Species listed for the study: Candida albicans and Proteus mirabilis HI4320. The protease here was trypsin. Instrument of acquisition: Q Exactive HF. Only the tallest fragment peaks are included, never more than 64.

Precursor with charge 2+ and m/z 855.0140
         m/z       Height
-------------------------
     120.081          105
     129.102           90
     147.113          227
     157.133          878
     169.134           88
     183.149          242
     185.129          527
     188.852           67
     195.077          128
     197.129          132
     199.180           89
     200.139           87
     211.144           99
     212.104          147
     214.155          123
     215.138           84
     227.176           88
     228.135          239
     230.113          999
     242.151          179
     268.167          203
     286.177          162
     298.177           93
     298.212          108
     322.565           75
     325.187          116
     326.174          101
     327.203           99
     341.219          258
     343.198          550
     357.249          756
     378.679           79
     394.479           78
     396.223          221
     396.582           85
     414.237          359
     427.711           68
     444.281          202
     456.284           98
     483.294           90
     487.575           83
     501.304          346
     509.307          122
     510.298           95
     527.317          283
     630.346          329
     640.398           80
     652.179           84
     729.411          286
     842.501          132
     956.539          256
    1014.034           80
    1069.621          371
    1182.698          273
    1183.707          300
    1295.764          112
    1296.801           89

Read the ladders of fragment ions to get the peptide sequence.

With a charge of 2+, the precursor at m/z 855.0140 amounts to 1708.013 Da as a neutral molecule.

The y series is read from the C-terminus and starts from water plus a proton (19.018):
y1 147.113: +128.095 = K
y3 357.249: +210.136 = possibly L/I + P
y4 444.281: +87.032 = S
y5 501.304: +57.023 = G
y6 630.346: +129.042 = E
y7 729.411: +99.065 = V
y8 842.501: +113.090 = L/I
y9 956.539: +114.038 = N
y10 1069.621: +113.082 = L/I
y11 1182.698: +113.077 = L/I
From the last y ion up to MH+: 526.32 = an open gap

Take a proton (1.007) as the start and read the b series from the N-terminus:
b2 185.129: +184.122 = possibly A + L/I
b3 286.177: +101.048 = T
b4 414.237: +128.060 = Q
b5 527.317: +113.080 = L/I
b6 640.398: +113.081 = L/I

So far the sequence reads <184.122>TQLLLNLVEGS<210.136>K, with masses in place of the unread parts. Read L as L or I.

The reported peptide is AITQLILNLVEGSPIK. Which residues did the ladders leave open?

AI accounts for the 184.122 gap (calc. 184.121).
PI accounts for the 210.136 gap (calc. 210.137).
The peptide's calculated mass is 1708.013 Da.

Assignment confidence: almost certain, 99%
Assignments:
129.10	y1-H2O
147.11	y1
157.13	a2
183.15	internal PI-CO
185.13	b2
197.13	internal IT-H2O
199.18	internal LI-CO
200.14	internal LN-CO
211.14	internal PI
212.10	internal TQ-H2O
214.16	internal QL-CO
215.14	internal IT
227.18	internal LI
228.14	internal LN
230.11	internal TQ
242.15	internal QL
268.17	b3-H2O
286.18	b3
298.18	internal SPI
325.19	internal ITQ-H2O
327.20	internal NLV
341.22	internal ILN
343.20	internal ITQ
357.25	y3
396.22	b4-H2O
414.24	b4
444.28	y4
456.28	internal ITQL
483.29	y5-H2O
501.30	y5
509.31	b5-H2O
510.30	b5-NH3
527.32	b5
630.35	y6
640.40	b6
729.41	y7
842.50	y8
956.54	y9
1069.62	y10
1182.70	y11
1183.71	y11 iso1